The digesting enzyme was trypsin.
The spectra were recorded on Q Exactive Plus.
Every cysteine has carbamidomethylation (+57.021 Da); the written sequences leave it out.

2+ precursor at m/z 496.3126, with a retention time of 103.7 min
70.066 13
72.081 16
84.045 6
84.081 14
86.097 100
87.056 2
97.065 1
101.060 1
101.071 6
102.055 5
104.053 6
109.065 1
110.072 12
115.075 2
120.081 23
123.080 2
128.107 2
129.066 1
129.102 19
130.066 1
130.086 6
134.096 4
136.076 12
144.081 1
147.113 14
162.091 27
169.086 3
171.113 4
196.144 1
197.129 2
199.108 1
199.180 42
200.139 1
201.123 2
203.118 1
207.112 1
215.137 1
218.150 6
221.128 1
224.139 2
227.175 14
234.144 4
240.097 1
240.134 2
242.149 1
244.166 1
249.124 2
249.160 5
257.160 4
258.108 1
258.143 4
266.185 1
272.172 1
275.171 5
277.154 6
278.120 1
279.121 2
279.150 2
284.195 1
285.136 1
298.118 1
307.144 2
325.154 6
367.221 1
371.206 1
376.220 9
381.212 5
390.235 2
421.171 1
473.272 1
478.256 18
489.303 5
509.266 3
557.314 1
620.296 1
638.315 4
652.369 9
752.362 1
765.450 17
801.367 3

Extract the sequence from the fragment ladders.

The neutral mass is 990.611 Da for the 2+ precursor at m/z 496.3126.

y series, C-terminal residue first, counted from water plus a proton (19.018):
y1 147.113: +128.095 = K
y2 275.171: +128.058 = Q
y3 376.220: +101.049 = T
y4 489.303: +113.083 = L/I
y5 652.369: +163.066 = Y
y6 765.450: +113.081 = L/I
Gap from the last y ion to MH+: 226.17 = tentatively L/I + L/I

These singly charged ions give only part of the sequence: (226.17 Da)LYLTQK. Mass does not tell L from I, so L stands for either.

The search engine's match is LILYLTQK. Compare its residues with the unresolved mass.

226.17: LI, 226.168 by calculation
The whole peptide comes to 990.611 Da, against 990.611 measured.

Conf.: 0.99
Annotation: 84.045 imm Q-NH3, 84.081 imm K-NH3, 86.097 imm L/I, 101.071 imm Q, 129.102 y1-H2O, 130.086 y1-NH3, 136.076 imm Y, 147.113 y1, 197.129 int LT-H2O, 199.180 a2, 215.137 int LT, 227.175 b2, 249.160 int LY-CO, 257.160 y2-H2O, 258.143 y2-NH3, 275.171 y2, 277.154 int LY, 376.220 y3, 390.235 int ILY, 489.303 y4, 652.369 y5, 765.450 y6